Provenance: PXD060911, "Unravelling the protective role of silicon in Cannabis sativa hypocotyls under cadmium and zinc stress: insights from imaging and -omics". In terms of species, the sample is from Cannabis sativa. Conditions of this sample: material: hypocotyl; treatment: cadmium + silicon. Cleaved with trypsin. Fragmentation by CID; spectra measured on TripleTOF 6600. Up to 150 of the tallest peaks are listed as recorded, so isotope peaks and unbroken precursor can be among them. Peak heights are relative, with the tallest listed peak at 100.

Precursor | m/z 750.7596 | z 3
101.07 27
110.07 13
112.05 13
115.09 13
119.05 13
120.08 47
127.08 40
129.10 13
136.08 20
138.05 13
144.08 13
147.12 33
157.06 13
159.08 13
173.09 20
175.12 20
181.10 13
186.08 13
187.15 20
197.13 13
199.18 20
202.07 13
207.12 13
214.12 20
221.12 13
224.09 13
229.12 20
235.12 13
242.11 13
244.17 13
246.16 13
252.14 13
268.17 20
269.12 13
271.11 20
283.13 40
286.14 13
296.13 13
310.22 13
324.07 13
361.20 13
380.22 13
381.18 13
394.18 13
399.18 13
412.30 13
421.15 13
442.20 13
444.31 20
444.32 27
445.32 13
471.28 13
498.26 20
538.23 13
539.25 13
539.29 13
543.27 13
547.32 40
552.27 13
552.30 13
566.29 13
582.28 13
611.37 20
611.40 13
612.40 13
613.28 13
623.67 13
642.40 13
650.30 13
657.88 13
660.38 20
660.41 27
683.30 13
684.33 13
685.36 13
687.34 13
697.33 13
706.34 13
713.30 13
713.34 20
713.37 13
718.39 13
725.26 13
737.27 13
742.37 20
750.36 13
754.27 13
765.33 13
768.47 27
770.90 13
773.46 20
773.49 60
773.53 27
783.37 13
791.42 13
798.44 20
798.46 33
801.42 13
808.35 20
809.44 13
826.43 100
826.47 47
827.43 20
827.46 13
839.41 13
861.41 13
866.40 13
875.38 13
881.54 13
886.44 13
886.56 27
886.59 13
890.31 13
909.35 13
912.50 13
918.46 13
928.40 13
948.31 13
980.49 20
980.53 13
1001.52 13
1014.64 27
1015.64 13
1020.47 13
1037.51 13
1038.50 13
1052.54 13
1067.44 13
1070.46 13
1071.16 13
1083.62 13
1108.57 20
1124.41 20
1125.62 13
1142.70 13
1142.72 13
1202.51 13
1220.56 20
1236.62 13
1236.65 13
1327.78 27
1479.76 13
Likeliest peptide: DRVDLNLPGQQQLLITTVAR
Posterior probability: 99%
Elemental formula: C97H168N30O31; Calculated mass: 2249.2492 Da; Explained intensity: 22%; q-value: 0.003; Precursor neutral mass: 2249.257 Da; Residues the ladder does not order: D1-L5, T16-A19
Ions assigned:
| m/z | ion |
|---|---|
| 826.43 | b7 |
| 773.49 | y7 |
| 826.47 | y15^2+ |
| 547.32 | y5 |
| 101.07 | imm. Q |
| 660.41 | y6 |
| 886.56 | y8 |
| 1014.64 | y9 |
| 1327.78 | y12 |
| 175.12 | y1 |
| 827.43 | b7 isotope |
| 1108.57 | b10 |
| 582.28 | b5-NH3 |
| 642.40 | y6-H2O |
| 713.37 | b6 |
| 980.53 | b9 |
| 1015.64 | y9 isotope |
| 1142.70 | y10 |
| 1236.65 | b11 |